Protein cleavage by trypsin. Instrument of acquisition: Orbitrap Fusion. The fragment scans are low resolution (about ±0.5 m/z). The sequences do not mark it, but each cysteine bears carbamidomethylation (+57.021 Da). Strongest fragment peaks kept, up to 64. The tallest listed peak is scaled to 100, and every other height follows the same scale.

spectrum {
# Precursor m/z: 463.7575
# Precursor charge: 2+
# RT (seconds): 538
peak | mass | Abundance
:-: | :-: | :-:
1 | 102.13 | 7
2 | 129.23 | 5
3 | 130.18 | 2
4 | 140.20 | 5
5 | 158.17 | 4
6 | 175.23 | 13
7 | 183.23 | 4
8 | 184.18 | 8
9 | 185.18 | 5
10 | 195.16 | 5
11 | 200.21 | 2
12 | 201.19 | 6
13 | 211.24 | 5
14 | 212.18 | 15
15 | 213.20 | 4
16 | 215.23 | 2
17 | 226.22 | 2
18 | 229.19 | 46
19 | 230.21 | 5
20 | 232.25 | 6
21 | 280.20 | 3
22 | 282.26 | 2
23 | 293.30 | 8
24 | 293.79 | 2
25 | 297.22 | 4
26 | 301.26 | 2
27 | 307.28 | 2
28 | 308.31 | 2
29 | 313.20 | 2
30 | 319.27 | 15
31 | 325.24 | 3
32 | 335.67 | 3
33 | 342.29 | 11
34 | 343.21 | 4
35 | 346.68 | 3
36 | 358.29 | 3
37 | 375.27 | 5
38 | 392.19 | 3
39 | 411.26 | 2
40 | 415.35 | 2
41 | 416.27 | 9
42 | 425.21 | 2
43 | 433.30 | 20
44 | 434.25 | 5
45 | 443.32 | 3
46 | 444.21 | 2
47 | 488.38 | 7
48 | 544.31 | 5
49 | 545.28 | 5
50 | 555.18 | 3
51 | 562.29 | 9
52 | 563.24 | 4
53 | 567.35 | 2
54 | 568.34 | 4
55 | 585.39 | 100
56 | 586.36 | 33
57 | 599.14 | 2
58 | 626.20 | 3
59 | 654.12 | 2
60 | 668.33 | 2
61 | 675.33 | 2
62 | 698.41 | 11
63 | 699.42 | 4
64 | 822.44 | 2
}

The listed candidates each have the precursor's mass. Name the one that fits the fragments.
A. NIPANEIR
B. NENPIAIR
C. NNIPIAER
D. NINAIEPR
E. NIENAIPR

C = NNIPIAER.

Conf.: 0.99
Assignments:
158.17,y1-NH3
175.23,y1
201.19,a2
211.24,b2-H2O
212.18,b2-NH3
229.19,b2
325.24,b3-NH3
342.29,b3
358.29,y3-NH3
375.27,y3
488.38,y4
567.35,y5-H2O
585.39,y5
586.36,y5 isotope
698.41,y6
699.42,y6 isotope